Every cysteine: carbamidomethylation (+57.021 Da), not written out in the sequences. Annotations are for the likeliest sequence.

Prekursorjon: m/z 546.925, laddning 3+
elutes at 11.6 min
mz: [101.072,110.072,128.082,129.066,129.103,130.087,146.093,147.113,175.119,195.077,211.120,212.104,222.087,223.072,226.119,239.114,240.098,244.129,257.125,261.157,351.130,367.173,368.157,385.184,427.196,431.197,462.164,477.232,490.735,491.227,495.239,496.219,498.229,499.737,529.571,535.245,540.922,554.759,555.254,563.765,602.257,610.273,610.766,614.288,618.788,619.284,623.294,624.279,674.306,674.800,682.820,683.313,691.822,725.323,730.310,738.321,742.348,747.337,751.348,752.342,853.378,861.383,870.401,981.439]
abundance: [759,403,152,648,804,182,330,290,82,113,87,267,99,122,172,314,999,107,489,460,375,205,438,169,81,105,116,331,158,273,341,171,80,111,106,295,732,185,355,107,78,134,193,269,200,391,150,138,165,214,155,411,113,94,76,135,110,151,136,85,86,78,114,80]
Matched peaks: y1 +K 147.113 | y2 +N 261.157 | y4 +SE 477.232 | y4++ 239.114 | y5 +H 614.288 | y6 +Q 742.348 | y7 +Q 870.401 | y8++ +Q 499.737 | y9++ +Q 563.765 | y11++ +QQ 691.822 | b2 +QQ 257.125 | b3 +Q 385.184 | y1-H2O 129.103 | y1-NH3 130.087 | y2-NH3 244.129 | y6-NH3 725.323 | y7-NH3 853.378 | y7-NH3++ 427.196 | y8-NH3 981.439 | y8-H2O++ 490.735 | y8-NH3++ 491.227 | y9-H2O++ 554.759 | y9-NH3++ 555.254 | y10-H2O++ 618.788 | y10-NH3++ 619.284 | y11-H2O++ 682.820 | y11-NH3++ 683.313 | y12-NH3++ 747.337 | b2-NH3 240.098 | b3-H2O 367.173 | b3-NH3 368.157 | b4-H2O 495.239 | b4-NH3 496.219 | b5-H2O 623.294 | b5-NH3 624.279 | b6-H2O 751.348 | b6-NH3 752.342 | b12-NH3++ 738.321 | a1 101.072 | prec-H2O+++ 540.922 | imm(H) 110.072
Proposed sequence: QQQQQQQQHSENK - 99%
Elemental formula: C64H103N25O26 | Explained intensity: 73% | Bond coverage: 10 of 12 | From protein: ATP-dependent RNA helicase DHX29 (DHX29, Q7Z478) | Location: 501-513 | Neutral mass: 1637.753 Da

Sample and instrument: This one is from Homo sapiens. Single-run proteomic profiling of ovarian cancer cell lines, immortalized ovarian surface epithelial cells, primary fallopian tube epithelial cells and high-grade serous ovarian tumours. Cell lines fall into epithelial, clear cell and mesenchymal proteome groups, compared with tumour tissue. Sample conditions: material: cell line; strain: IGROV1. The peptides result from digestion with trypsin. Fragmentation used: HCD.